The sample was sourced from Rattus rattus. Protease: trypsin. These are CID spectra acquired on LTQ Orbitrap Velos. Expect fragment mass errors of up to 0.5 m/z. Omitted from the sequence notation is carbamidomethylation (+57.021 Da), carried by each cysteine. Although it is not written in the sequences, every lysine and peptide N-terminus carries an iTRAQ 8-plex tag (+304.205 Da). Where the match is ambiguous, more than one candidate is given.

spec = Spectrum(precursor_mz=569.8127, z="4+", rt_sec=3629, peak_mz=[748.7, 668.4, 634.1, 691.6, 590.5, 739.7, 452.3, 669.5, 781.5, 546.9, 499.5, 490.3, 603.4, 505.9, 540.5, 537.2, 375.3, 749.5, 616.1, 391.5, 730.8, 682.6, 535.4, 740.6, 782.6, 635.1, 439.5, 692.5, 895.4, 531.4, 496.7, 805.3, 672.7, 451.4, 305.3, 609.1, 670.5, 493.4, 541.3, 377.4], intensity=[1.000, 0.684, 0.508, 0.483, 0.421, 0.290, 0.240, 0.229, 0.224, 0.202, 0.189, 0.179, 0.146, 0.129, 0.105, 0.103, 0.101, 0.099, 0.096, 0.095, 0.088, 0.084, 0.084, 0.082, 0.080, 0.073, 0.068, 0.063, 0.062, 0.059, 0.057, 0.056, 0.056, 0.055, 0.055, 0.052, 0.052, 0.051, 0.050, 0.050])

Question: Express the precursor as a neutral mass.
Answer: (m/z − 1.00728) × 4 = 2275.222 Da.

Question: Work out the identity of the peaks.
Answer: y3 +LSR 375.3 | y4 +D 490.3 | y5 +L 603.4 | y7^2 +GK 546.9 | y8^2 +S 590.5 | y9^2 +S 634.1 | y10^2 +D 691.6 | y11^2 +N 748.7 | y11^3 499.5 | y12^2 +I 805.3 | y12^3 537.2 | b1 +F 452.3 | b3 +TD 668.4 | b4 +I 781.5 | b4^2 391.5 | b5 +N 895.4 | b6^2 +D 505.9 | y10-H2O^2 682.6 | b2-H2O 535.4 | b7-H2O^2 540.5 | b3 iso1 669.5 | b4 iso1 782.6

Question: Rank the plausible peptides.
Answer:
#1 FTDINDSSGKLDLSR: 0.99

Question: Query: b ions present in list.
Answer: b1, b3, b4, b5 and b6.